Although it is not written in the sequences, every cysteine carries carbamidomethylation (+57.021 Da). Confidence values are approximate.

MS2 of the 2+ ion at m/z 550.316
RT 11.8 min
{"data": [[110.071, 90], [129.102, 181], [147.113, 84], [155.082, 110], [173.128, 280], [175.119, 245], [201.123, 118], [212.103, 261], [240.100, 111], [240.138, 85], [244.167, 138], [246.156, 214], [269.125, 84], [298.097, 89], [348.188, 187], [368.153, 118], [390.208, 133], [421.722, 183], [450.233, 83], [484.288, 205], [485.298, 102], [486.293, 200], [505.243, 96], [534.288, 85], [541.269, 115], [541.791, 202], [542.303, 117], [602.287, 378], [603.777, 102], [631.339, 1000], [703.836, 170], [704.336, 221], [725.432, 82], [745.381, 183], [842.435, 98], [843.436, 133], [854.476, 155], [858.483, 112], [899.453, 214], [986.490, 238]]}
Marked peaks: 175.119 -> y(1) +R, 246.156 -> y(2) +A, 725.432 -> b(6), 854.476 -> b(7) +E, 541.791 -> prec-NH3++
First choice: RQVLVEEAR
Match probability: 0.90
PTMs: none; Formula: C46H82N16O15; Calculated monoisotopic mass: 1098.6146 Da; Matched intensity: 13%; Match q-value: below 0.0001; Precursor neutral mass: 1098.617 Da
Looks chimeric with: LSGPNPSVSNK (2+, m/z 550.29): 147.113 -> y(1), 201.123 -> b(2), 348.188 -> y(3), 534.288 -> y(5), 631.339 -> y(6), 745.381 -> y(7), 842.435 -> y(8), 899.453 -> y(9), 986.490 -> y(10)

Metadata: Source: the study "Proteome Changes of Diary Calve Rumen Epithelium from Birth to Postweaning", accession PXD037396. The sample under study is from Bos taurus. Conditions of this sample: strain: Holstein; material: rumen epithelium. The enzyme used for digestion was trypsin. Fragmentation: HCD; instrument: Q Exactive HF.